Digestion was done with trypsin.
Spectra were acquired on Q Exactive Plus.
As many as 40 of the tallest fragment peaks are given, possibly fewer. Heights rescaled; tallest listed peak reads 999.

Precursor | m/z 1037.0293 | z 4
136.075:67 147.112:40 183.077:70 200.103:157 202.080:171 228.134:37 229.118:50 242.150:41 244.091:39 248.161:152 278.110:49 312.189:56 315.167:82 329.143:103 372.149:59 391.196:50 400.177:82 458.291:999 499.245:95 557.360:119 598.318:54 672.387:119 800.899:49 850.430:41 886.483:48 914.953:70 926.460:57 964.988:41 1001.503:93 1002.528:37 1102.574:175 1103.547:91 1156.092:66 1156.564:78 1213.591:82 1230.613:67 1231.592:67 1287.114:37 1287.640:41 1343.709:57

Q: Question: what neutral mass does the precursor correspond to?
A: A neutral mass of 4144.088 Da follows from (m/z − 1.00728) × 4.

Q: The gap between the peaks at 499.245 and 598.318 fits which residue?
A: The step is 99.073; valine (V) has residue mass 99.068 and matches it.

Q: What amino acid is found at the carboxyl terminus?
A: K (lysine).

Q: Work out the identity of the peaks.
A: y1 147.11; y2 248.16; y4 458.29; y5 557.36; y6 672.39; y8 886.48; y9 1001.50; y10 1102.57; y11 1230.61; y12 1343.71; b2 200.10; b3 329.14; b4 400.18; b5 499.25; b6 598.32; b9 926.46; b15^2 800.90; b16^2 850.43; b17^2 914.95; y11-NH3 1213.59; b2-NH3 183.08; internal-NI 228.13; internal-VE 229.12; internal-QL 242.15; internal-NE 244.09; internal-YN 278.11; internal-PLT 312.19; internal-NEQ 372.15; internal-LYN 391.20; imm Y 136.08

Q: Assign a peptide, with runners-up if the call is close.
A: AQEAVVN[Deamidated]GRPFSETLVEVLYNINEQLQTDDVDVPLTK (prob. 95%)

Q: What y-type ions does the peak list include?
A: y1, y2, y4, y5, y6, y8, y9, y10, y11 and y12.